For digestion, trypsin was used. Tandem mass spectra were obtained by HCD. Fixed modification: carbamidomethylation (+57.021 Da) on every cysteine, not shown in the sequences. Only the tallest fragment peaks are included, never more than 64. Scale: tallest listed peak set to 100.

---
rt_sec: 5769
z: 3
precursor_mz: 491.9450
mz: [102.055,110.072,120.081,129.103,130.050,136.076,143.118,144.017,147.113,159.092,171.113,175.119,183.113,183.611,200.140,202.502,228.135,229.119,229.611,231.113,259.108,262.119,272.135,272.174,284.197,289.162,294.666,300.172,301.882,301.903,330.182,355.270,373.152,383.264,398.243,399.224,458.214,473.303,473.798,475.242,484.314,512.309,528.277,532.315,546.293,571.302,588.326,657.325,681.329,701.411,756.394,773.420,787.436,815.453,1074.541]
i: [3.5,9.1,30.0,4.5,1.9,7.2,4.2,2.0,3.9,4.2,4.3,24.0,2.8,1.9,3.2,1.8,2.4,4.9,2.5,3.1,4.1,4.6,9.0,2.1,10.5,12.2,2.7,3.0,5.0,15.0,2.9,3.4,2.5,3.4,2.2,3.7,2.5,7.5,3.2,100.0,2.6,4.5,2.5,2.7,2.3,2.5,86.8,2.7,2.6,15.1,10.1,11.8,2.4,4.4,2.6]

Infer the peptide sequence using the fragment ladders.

From precursor m/z 491.9450 and charge 3+, the neutral mass comes to 1472.813 Da.

Beginning at water plus a proton (19.018), read the y ions from the C-terminus:
y1 175.119: +156.101 = R
y2 289.162: +114.043 = N
y3 475.242: +186.080 = W
y4 588.326: +113.084 = L/I
y5 701.411: +113.085 = L/I
y6 815.453: +114.042 = N
From the final y ion to the full peptide (MH+): 658.37 = a gap (residues unknown)

We read the b series from the N-terminus, starting from a proton (1.007):
b2 171.113: +170.106 = a gap, perhaps A + V, or G + L/I
b3 284.197: +113.084 = L/I
b4 383.264: +99.067 = V
b5 512.309: +129.045 = E
b7 773.420: +261.111 = a gap, perhaps F + N

Between the cleavages of b 512.309 and y 815.453, by the precursor mass: 147.07 = F

Partial sequence: <170.106>LVEFNLLWNR. Leu and Ile weigh the same, so both are written L.

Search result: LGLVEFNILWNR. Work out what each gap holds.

Gap 170.106 -> LG (170.106)
Whole peptide: calculated 1472.814 Da, measured 1472.813.

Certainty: 99%
Peak annotations: {"y3": 475.242, "y4": 588.326, "F immonium": 120.081, "y1": 175.119, "y5": 701.411, "y2": 289.162, "b7": 773.420, "b3": 284.197, "b7-NH3": 756.394, "y2-NH3": 272.135, "VE internal": 229.119, "FN internal": 262.119, "b5": 512.309, "y6": 815.453, "b2": 171.113, "a2": 143.118, "W immonium": 159.092, "GLVE internal": 399.224, "E immonium": 102.055, "b4": 383.264, "a4": 355.270, "NI-CO internal": 200.140, "LW internal": 300.172, "y4++": 294.666, "y8-NH3": 1074.541, "a5": 484.314, "y3-NH3": 458.214, "y4-NH3": 571.302, "y3-NH3++": 229.611, "NI internal": 228.135, "LW-CO internal": 272.174}